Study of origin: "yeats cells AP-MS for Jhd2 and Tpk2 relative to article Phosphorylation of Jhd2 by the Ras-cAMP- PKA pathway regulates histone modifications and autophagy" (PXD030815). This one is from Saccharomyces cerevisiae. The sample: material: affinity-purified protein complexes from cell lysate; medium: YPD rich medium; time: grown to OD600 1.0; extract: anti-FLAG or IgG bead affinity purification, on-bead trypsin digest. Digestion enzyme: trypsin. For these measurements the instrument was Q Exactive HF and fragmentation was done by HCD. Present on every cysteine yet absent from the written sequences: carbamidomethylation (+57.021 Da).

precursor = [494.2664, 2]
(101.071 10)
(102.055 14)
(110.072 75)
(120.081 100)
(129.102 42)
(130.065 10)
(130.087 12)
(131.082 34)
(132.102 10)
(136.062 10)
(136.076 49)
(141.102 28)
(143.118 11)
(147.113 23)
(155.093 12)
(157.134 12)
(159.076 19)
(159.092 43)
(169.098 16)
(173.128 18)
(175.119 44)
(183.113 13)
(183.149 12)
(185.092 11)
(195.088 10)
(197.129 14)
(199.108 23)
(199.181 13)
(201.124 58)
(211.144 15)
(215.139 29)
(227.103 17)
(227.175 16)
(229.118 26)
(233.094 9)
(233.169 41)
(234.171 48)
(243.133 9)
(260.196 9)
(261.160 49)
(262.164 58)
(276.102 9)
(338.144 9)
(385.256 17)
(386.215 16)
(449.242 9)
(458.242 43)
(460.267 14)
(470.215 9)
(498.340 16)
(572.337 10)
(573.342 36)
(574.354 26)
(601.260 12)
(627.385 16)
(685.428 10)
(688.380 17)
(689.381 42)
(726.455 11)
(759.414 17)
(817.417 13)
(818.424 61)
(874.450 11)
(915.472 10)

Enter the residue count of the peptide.
The peptide has 8 residues.

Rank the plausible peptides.
LDWSTIPR, 0.98

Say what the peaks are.
201.124 a2 | 175.119 y1 | 159.092 imm W | 229.118 b2 | 759.414 y6 | 385.256 y3 | 874.450 y7